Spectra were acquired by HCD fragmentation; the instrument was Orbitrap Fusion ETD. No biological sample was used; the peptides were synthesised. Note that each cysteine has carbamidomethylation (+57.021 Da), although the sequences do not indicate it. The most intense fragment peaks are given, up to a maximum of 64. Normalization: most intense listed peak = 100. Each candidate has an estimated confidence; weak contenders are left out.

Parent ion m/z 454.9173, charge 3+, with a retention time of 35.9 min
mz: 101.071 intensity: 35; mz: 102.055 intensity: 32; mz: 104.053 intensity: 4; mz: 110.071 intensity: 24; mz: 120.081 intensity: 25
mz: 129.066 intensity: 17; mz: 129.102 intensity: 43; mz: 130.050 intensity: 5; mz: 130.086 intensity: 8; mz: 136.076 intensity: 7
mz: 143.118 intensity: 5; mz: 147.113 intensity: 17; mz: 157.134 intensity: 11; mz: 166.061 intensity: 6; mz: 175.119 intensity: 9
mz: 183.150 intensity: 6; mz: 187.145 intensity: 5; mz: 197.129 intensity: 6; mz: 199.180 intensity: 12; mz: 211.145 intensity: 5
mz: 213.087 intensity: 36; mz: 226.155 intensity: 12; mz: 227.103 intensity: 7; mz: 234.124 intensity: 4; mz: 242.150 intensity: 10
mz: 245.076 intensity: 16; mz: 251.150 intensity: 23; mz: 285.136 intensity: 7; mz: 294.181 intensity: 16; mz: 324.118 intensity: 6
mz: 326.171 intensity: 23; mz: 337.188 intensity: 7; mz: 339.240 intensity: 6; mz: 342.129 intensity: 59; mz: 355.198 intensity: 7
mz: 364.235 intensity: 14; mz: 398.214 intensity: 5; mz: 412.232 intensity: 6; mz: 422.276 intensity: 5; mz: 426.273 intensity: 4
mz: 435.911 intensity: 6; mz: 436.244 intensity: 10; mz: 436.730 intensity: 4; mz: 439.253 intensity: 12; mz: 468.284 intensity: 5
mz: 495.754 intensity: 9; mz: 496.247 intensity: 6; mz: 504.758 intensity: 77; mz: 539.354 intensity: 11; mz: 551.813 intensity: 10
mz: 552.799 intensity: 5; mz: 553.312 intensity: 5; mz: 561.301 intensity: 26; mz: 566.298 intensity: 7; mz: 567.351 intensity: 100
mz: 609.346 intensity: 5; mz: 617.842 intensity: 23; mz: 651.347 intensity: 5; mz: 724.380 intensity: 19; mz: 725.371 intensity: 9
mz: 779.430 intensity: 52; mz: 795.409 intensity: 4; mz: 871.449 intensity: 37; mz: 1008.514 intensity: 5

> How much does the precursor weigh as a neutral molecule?
1361.730 Da, i.e. (m/z − 1.00728) × 3.

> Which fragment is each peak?
147.113 = y1+ +K, 294.181 = y2+ +F, 422.276 = y3+ +K, 553.312 = y4+ +M, 724.380 = y6+ +GN, 871.449 = y7+ +F, 1008.514 = y8+ +H, 504.758 = y8++, 561.301 = y9++ +L, 617.842 = y10++ +L, 412.232 = y10+++, 435.911 = y11+++ +A, 129.066 = b2+ +GA, 242.150 = b3+ +L, 129.102 = y1-H2O+, 130.086 = y1-NH3+, 496.247 = y8-NH3++, 101.071 = a2+, 364.235 = int. LLH, 398.214 = int. LHF, 104.053 = immonium M, 110.071 = immonium H, 120.081 = immonium F, 725.371 = y6+ 13C

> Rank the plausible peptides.
#1 GALLHFGNMKFK (prob. 99%)